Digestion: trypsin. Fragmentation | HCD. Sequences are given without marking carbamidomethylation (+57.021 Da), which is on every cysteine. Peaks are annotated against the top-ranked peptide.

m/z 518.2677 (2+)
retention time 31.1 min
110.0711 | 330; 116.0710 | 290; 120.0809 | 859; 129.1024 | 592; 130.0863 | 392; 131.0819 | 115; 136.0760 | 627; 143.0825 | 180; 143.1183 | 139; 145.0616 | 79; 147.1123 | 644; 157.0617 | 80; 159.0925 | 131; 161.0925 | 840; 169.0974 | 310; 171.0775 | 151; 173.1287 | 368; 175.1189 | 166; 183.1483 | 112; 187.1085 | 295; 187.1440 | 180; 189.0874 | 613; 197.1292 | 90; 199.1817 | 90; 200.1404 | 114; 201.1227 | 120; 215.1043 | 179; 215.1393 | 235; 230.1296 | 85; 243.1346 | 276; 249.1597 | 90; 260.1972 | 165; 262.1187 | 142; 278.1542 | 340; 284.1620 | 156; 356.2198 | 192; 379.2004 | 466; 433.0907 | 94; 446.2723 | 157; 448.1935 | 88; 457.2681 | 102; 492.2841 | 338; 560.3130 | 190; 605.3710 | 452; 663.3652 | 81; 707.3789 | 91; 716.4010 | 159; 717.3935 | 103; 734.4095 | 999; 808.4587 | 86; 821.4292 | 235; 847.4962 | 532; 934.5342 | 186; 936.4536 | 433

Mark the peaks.
120.08 = imm. F | 129.10 = y1-H2O | 130.09 = y1-NH3 | 147.11 = y1 | 159.09 = imm. W | 187.11 = a2 | 215.10 = b2 | 260.20 = y2 | 446.27 = y3 | 448.19 = int FNW | 560.31 = y4 | 707.38 = y5 | 821.43 = y6 | 936.45 = y7

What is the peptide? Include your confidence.
1. VDNFNWLK, 99%

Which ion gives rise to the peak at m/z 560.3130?
The identity of the m/z 560.3130 peak is y4: the last 4 residues (NWLK), charge 1+.

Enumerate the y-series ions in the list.
y1, y2, y3, y4, y5, y6 and y7.

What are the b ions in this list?
b2.